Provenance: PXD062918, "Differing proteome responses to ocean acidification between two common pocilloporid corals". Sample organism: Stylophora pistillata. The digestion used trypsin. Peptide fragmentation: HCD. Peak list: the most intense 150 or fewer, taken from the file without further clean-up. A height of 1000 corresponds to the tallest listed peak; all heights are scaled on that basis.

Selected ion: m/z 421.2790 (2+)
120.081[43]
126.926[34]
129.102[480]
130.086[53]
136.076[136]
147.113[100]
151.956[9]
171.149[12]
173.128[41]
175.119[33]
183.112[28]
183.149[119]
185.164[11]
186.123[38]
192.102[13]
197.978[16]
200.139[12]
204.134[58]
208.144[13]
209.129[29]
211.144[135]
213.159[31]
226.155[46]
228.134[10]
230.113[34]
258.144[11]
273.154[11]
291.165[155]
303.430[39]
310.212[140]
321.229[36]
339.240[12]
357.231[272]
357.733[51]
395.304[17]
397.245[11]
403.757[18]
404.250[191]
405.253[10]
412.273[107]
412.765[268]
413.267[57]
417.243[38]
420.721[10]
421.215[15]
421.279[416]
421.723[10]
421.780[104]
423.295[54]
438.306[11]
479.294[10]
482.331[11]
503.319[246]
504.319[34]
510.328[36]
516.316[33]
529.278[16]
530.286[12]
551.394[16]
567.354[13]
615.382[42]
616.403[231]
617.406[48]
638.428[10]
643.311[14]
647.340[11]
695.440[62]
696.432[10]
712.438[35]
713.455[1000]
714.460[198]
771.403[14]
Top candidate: KPIVLSGK
Confidence: 0.99
Formula: C39H72N10O10
Mass error: +0.2 ppm
Explained intensity: 84%
Backbone bonds with an ion: 7 of 7
Observed mass: 840.543 Da
Residues whose order the peaks leave open: none
Peak identities:
129.10,y1-H2O
130.09,y1-NH3
147.11,y1
185.16,IV-CO internal
186.12,y2-H2O
204.13,y2
208.14,b2-H2O
209.13,b2-NH3
211.14,b4-NH3^2
213.16,IV internal
226.16,b2
258.14,LSG internal
273.15,y3-H2O
291.17,y3
310.21,PIV internal
321.23,b3-H2O
339.24,b3
357.23,y7^2
357.73,y7^2 13C
404.25,y4
405.25,y4 13C
412.27,precursor-H2O^2
412.77,precursor-NH3^2
413.27,precursor-NH3^2 13C
421.28,precursor^2
421.78,precursor^2 13C
423.30,PIVL internal
438.31,b4
503.32,y5
504.32,y5 13C
510.33,PIVLS internal
551.39,b5
567.35,PIVLSG internal
616.40,y6
617.41,y6 13C
638.43,b6
695.44,b7
696.43,y7-NH3
713.46,y7
714.46,y7 13C